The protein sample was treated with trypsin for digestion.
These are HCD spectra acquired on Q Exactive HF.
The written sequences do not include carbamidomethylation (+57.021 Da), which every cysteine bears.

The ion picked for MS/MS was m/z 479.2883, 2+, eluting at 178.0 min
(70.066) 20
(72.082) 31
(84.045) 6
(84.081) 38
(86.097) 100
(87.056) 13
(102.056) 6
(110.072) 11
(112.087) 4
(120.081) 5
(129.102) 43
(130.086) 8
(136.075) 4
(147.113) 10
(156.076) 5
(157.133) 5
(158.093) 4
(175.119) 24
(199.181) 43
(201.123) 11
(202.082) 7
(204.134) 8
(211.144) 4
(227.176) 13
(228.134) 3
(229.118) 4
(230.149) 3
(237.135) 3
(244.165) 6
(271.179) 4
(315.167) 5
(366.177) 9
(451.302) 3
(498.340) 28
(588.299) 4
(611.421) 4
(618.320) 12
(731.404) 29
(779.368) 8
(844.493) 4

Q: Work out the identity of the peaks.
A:
84.045  imm(E-H2O)
86.097  imm(L/I)
87.056  imm(N)
102.056  imm(E)
112.087  imm(R-NH3)
158.093  y1-NH3
175.119  y1
199.181  a2
201.123  LS internal
202.082  SN internal
227.176  b2
228.134  NL internal
315.167  LSN internal
618.320  y5
731.404  y6
844.493  y7

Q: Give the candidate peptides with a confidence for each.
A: IILSNLER
How sure: 98%
Alternative assignments: none

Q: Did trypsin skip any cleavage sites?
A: Missed cleavages: none.